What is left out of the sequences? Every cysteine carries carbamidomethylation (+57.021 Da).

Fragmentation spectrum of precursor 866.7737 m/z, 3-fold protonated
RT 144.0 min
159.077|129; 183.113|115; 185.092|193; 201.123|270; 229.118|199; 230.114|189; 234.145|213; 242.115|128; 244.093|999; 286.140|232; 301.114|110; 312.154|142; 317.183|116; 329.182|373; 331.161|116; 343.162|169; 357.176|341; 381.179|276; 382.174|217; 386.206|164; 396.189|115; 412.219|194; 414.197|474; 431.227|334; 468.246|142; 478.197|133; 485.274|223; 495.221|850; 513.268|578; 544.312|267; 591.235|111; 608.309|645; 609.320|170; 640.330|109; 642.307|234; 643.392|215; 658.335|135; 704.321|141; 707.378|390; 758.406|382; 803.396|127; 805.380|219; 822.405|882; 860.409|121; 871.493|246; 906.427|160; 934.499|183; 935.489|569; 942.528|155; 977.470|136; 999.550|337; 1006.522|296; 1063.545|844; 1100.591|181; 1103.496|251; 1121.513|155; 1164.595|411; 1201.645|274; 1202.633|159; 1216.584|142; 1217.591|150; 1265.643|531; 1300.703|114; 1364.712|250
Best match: GADLGVEYTAGSIVTTGALDVLNM[+15.9949]SK - 0.99
Modifications: oxidation on M24
Explained intensity: 84%
Ions assigned:
159.077|129 TG internal; 183.113|115 SI-H2O internal; 185.092|193 ?; 201.123|270 SI internal; 229.118|199 DL internal; 230.114|189 TAG internal; 234.145|213 y2; 242.115|128 ?; 244.093|999 b3; 286.140|232 DLG internal; 301.114|110 ?; 312.154|142 ?; 317.183|116 y3-CH4SO; 329.182|373 a4; 331.161|116 TTGA internal; 343.162|169 ?; 357.176|341 b4; 381.179|276 y3; 382.174|217 ?; 386.206|164 a5; 396.189|115 b5-H2O; 412.219|194 ?; 414.197|474 b5; 431.227|334 y4-CH4SO; 468.246|142 y8^2; 478.197|133 y4-NH3; 485.274|223 a6; 495.221|850 y4; 513.268|578 b6; 544.312|267 y5-CH4SO; 591.235|111 ?; 608.309|645 y5; 609.320|170 ?; 640.330|109 ?; 642.307|234 b7; 643.392|215 ?; 658.335|135 ?; 704.321|141 ?; 707.378|390 y6; 758.406|382 y7-CH4SO; 803.396|127 ?; 805.380|219 b8; 822.405|882 y7; 860.409|121 ?; 871.493|246 y8-CH4SO; 906.427|160 b9; 934.499|183 ?; 935.489|569 y8; 942.528|155 y9-CH4SO; 977.470|136 b10; 999.550|337 y10-CH4SO; 1006.522|296 y9; 1063.545|844 y10; 1100.591|181 y11-CH4SO; 1103.496|251 b12-H2O; 1121.513|155 b12; 1164.595|411 y11; 1201.645|274 y12-CH4SO; 1202.633|159 ?; 1216.584|142 b13-H2O; 1217.591|150 b13-H2O M+1; 1265.643|531 y12; 1300.703|114 ?; 1364.712|250 y13

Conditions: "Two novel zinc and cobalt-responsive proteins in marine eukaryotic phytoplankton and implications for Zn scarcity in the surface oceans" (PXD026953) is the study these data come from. Proteolysis: trypsin. Run on Q Exactive.